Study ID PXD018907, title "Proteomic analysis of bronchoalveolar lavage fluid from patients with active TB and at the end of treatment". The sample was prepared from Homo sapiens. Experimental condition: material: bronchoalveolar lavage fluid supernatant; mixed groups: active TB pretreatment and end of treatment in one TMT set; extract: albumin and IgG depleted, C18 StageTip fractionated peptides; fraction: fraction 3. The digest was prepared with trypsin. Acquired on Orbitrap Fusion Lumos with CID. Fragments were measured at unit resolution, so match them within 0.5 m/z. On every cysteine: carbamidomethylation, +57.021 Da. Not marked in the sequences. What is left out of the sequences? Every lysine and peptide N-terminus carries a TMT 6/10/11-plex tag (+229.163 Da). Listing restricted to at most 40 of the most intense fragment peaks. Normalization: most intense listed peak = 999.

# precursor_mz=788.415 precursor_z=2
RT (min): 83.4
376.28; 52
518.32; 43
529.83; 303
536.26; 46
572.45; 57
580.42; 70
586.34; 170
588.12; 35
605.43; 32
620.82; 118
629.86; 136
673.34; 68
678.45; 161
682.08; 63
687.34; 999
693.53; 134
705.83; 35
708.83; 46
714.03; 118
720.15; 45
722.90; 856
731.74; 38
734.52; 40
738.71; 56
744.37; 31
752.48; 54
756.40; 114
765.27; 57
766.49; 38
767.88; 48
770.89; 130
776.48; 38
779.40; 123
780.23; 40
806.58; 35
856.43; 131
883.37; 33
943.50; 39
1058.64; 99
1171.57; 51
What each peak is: y5 (518.32), y8 (883.37), b3 (580.42), b4 (693.53), b5 (856.43), b6 (943.50), b7 (1058.64), b7^2 (529.83), b8 (1171.57), b8^2 (586.34), b9^2 (629.86), b10^2 (687.34), b11^2 (722.90), b10-H2O^2 (678.45), b11-H2O^2 (714.03), precursor-H2O^2 (779.40)
Putative IDs:
1. VNHLYSDLSDAL (99%)
PTMs: only the fixed ones; Molecular formula: C67[13C]4H111N16[15N]O23; Monoisotopic mass: 1574.8143 Da; Share of listed intensity explained: 72%; Bond coverage: 9 of 11; From protein: Plastin-2 (LCP1, P13796); Organism: Homo sapiens; Cleavage: one end was not made by the enzyme; Order not fixed by the main ion series: V1-H3